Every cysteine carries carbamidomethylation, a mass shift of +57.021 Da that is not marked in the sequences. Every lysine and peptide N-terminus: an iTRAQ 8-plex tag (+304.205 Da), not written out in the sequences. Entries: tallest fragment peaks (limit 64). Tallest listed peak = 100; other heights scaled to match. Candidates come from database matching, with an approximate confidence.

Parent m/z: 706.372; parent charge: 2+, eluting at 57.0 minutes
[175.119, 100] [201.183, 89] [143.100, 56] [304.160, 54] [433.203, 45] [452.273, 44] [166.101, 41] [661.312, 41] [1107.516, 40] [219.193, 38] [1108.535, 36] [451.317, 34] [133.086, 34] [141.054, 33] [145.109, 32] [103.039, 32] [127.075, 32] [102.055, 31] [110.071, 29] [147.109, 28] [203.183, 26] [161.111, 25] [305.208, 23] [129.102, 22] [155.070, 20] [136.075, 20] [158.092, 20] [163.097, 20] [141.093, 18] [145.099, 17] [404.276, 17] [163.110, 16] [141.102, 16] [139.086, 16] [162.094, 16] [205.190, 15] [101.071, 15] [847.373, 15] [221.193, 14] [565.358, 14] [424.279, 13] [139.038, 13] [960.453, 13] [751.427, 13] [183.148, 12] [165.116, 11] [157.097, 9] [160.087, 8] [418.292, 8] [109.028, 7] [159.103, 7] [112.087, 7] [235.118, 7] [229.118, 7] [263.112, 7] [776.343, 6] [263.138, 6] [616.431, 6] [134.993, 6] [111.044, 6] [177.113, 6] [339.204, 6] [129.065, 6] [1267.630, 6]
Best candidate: FLADLDEER, very strong
PTMs: only the fixed ones
Calculated mass: 1410.7298 Da
Intensity explained: 29%
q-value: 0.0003
Observed mass: 1410.729 Da
Stretches of unproven order: L5-D6
Peak assignments: 102.06 [E immonium], 112.09 [R-NH3 immonium], 158.09 [y1-NH3], 175.12 [y1], 304.16 [y2], 424.28 [a1], 433.20 [y3], 452.27 [b1], 565.36 [b2], 661.31 [y5], 751.43 [b4], 776.34 [y6], 847.37 [y7], 960.45 [y8]

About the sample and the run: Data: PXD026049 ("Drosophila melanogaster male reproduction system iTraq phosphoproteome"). Taxon: Drosophila melanogaster. Conditions of this sample: material: male reproductive system (testis, accessory gland, ejaculatory duct, ejaculatory bulb); extract: TiO2 phosphopeptide enrichment; mixed conditions: Wolbachia wMel-infected and uninfected males, 3 replicates each. Digestion of the proteins employed trypsin. The measurements used Q Exactive HF as the mass spectrometer and HCD for fragmentation.